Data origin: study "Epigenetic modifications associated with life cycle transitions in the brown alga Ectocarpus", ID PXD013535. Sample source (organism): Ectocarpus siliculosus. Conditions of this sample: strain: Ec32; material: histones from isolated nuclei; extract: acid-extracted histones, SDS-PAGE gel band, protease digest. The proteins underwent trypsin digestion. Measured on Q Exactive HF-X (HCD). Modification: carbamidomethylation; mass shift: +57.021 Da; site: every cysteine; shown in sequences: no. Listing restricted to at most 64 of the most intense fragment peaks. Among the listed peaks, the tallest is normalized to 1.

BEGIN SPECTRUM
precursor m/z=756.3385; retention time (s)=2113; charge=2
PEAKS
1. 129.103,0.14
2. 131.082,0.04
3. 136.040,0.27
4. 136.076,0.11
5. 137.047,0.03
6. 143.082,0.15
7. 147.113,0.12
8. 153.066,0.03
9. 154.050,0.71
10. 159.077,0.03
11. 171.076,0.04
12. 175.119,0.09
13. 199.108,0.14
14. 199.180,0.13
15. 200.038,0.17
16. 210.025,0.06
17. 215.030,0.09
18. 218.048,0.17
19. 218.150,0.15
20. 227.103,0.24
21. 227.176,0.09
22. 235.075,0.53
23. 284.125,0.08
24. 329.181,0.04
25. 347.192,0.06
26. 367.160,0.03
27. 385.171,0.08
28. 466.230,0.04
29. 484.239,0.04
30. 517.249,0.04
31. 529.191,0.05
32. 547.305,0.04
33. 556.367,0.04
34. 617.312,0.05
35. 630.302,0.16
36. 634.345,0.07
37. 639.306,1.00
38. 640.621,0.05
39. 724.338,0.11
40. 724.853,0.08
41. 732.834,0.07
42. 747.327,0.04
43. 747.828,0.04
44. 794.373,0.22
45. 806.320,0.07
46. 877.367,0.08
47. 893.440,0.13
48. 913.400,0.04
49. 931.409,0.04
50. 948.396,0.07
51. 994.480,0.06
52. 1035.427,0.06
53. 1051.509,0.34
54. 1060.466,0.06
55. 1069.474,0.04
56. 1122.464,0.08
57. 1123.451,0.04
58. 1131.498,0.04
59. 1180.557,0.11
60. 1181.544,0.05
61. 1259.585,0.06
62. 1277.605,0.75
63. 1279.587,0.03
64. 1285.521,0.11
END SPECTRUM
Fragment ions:
129.10 y1-H2O
131.08 internal GT-CO
147.11 y1
159.08 internal GT
171.08 b2-CH4SO
199.11 internal PE-CO
218.15 y2
227.10 internal PE
235.08 b2
284.13 internal PEG
329.18 y3-H2O
347.19 y3
385.17 internal PEGT
484.24 internal PEGTV
517.25 y10-H2O++
547.31 y5
617.31 y6-NH3
630.30 y12-H2O++
634.35 y6
639.31 y12++
724.34 precursor-CH4SO++
747.33 precursor-H2O++
747.83 precursor-NH3++
794.37 y7
893.44 y8
994.48 y9
1051.51 y10
1180.56 y11
1259.59 y12-H2O
1277.61 y12
Peptide: SM(+15.99)PEGTVCSSIEAK
Posterior probability: 0.99
Other contenders: -
PTMs: oxidation on M2; Formula: C60H102N16O25S2; Share of listed intensity explained: 60%; Bonds covered: 11 of 13; Protein match: Uncharacterized protein (Esi_0092_0010, D7G8U3); Residues: 106-119; Order not fixed by the main ion series: S1-M2, S10-I11